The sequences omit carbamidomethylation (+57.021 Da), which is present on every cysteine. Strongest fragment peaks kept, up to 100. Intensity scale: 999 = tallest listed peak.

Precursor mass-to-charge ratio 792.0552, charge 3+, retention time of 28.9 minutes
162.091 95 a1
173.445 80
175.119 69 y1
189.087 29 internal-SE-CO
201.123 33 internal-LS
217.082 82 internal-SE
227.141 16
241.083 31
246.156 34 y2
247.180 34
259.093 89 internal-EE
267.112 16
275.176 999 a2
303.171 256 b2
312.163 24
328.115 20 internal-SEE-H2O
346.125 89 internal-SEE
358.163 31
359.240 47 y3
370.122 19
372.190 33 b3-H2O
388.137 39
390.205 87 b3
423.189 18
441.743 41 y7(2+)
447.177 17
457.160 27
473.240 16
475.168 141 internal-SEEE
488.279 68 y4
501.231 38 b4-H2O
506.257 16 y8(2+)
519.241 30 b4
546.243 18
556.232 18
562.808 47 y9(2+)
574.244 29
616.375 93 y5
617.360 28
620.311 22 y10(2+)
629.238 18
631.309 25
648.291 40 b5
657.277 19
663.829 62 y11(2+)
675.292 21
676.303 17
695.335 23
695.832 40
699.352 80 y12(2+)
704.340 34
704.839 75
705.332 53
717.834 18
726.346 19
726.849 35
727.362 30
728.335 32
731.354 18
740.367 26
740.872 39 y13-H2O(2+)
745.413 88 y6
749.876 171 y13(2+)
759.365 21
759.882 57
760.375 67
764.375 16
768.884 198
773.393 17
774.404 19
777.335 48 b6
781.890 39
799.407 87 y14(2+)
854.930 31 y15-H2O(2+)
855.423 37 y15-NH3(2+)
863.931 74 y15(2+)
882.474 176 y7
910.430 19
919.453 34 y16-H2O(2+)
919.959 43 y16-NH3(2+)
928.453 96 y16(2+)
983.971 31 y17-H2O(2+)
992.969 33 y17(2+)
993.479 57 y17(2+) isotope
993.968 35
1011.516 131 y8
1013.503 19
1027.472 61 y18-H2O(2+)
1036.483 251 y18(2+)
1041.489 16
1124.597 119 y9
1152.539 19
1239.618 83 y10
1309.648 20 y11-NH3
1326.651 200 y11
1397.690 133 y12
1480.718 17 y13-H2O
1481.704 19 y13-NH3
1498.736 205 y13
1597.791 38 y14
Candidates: {"(+26.02)-YLSEEEVTASDLEHEKEIAR": "85%"}
Precursor mass error: +4.3 ppm
Source protein: Elongation factor Ts (tsf, Q8R600)
Species: Fusobacterium nucleatum
Neutral mass: 2373.144 Da

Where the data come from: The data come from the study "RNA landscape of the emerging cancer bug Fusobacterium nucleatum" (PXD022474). Organism: Fusobacterium nucleatum subsp. nucleatum ATCC 23726. Sample details: strain: ATCC 23726. The peptides come from proteins digested with trypsin. Run on Orbitrap Fusion, fragmented with HCD.